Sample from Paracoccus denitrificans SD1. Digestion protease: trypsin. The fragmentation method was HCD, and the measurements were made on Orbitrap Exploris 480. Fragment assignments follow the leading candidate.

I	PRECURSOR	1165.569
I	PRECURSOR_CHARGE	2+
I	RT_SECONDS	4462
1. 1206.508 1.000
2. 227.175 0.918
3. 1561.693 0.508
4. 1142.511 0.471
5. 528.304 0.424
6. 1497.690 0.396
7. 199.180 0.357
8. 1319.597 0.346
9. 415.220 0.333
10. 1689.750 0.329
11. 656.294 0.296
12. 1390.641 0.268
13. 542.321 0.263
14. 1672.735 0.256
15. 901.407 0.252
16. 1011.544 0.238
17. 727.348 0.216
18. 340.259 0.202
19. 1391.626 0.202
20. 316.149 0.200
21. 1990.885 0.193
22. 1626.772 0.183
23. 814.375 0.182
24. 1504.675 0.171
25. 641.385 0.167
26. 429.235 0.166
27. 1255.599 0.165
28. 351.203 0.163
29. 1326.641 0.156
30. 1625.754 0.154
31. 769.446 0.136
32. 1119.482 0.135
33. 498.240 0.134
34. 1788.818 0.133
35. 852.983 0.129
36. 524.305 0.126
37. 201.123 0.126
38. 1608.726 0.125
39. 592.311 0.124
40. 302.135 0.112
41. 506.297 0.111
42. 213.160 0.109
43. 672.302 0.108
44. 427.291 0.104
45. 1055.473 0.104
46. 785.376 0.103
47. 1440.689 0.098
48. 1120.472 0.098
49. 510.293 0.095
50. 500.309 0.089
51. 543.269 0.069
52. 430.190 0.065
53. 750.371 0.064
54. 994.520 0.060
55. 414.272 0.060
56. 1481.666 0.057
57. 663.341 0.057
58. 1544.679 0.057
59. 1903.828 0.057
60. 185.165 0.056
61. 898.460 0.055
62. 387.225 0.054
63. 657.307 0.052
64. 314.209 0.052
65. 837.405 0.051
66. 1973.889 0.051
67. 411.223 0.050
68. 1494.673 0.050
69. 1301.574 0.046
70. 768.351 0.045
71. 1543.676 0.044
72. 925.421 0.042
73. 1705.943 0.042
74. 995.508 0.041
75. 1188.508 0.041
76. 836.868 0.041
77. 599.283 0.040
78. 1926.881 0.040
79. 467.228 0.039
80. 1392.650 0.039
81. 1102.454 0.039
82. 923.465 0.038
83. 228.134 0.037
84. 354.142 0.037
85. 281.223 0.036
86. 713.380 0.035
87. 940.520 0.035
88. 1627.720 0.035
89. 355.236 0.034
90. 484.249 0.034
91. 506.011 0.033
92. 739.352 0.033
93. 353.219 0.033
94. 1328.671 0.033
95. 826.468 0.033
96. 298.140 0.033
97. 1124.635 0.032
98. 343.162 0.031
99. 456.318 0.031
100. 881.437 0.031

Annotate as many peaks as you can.
351.203	y3 +GFK
498.240	y4 +M[Oxidation]
599.283	y5 +T
727.348	y7 +AG
814.375	y8 +S
901.407	y9 +S
1119.482	y10 +W[Dioxidation]
1206.508	y11 +S
1319.597	y12 +I
1390.641	y13 +A
1504.675	y14 +N
1561.693	y15 +G
1689.750	y16 +Q
1788.818	y17 +V
1903.828	y18 +D
1990.885	y19 +S
227.175	b2 +IL
340.259	b3 +I
427.291	b4 +S
542.321	b5 +D
641.385	b6 +V
769.446	b7 +Q
826.468	b8 +G
940.520	b9 +N
1011.544	b10 +A
1124.635	b11 +I
592.311	y6-CH4SO
663.341	y7-CH4SO
837.405	y9-CH4SO
1055.473	y10-CH4SO
1102.454	y10-NH3
1142.511	y11-CH4SO
1188.508	y11-H2O
1255.599	y12-CH4SO
1301.574	y12-H2O
1326.641	y13-CH4SO
1497.690	y15-CH4SO
1543.676	y15-H2O
1544.679	y15-NH3
1625.754	y16-CH4SO
1672.735	y16-NH3
836.868	y16-NH3^2
1926.881	y19-CH4SO
524.305	b5-H2O
994.520	b10-NH3
199.180	a2
201.123	internal IS
228.134	internal VQ
298.140	internal ISD-H2O
302.135	internal SDV
314.209	internal LIS
316.149	internal ISD
343.162	internal DVQ
415.220	internal ISDV
429.235	internal LISD
430.190	internal SDVQ

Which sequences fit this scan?
  ILISDVQGNAISW[Dioxidation]SSAGTM[Oxidation]GFK - very likely, 90%